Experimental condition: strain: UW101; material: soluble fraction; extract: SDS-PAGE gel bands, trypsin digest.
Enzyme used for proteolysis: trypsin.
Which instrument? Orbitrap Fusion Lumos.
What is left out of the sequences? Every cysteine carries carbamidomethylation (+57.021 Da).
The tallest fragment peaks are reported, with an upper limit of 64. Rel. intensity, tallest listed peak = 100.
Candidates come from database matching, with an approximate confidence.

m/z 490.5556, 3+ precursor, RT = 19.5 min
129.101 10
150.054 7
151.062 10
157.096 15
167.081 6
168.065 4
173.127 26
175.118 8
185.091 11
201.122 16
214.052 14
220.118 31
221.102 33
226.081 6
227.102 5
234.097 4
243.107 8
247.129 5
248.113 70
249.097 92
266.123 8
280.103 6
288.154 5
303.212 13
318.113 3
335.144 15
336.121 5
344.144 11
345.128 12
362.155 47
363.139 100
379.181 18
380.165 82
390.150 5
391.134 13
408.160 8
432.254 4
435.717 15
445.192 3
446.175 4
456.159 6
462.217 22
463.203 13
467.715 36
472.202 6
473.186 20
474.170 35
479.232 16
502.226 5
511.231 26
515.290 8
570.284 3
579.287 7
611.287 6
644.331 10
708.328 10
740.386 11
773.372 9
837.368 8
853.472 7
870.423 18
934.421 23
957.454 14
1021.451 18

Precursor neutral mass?
It comes to 1468.645 Da, via (m/z − 1.00728) × 3.

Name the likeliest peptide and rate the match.
TM[Oxidation]SISPEEM[Oxidation]EKR
P(correct): 99%
Could also be: none in contention

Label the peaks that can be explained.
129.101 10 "none"
150.054 7 "none"
151.062 10 "none"
157.096 15 "none"
167.081 6 "none"
168.065 4 "none"
173.127 26 "none"
175.118 8 "y1"
185.091 11 "b2-CH4SO"
201.122 16 "none"
214.052 14 "none"
220.118 31 "none"
221.102 33 "none"
226.081 6 "none"
227.102 5 "none"
234.097 4 "none"
243.107 8 "none"
247.129 5 "none"
248.113 70 "none"
249.097 92 "none"
266.123 8 "none"
280.103 6 "none"
288.154 5 "none"
303.212 13 "y2"
318.113 3 "b3-H2O"
335.144 15 "none"
336.121 5 "b3"
344.144 11 "none"
345.128 12 "none"
362.155 47 "none"
363.139 100 "none"
379.181 18 "none"
380.165 82 "none"
390.150 5 "none"
391.134 13 "none"
408.160 8 "none"
432.254 4 "y3"
435.717 15 "y7-CH4SO 2+"
445.192 3 "none"
446.175 4 "none"
456.159 6 "none"
462.217 22 "none"
463.203 13 "none"
467.715 36 "y7 2+"
472.202 6 "none"
473.186 20 "none"
474.170 35 "none"
479.232 16 "y8-CH4SO 2+"
502.226 5 "y8-H2O 2+"
511.231 26 "y8 2+"
515.290 8 "y4-CH4SO"
570.284 3 "none"
579.287 7 "y4"
611.287 6 "y10 2+"
644.331 10 "y5-CH4SO"
708.328 10 "y5"
740.386 11 "none"
773.372 9 "y6-CH4SO"
837.368 8 "y6"
853.472 7 "none"
870.423 18 "y7-CH4SO"
934.421 23 "y7"
957.454 14 "y8-CH4SO"
1021.451 18 "y8"

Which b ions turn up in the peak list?
b3.

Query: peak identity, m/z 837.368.
m/z 837.368: y6, the last 6 residues (EEMEKR), charge 1+.

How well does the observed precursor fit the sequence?
Compared with the calculated m/z (490.5585), the error amounts to -6.0 ppm.

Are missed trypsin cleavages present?
1, C-terminal to K11.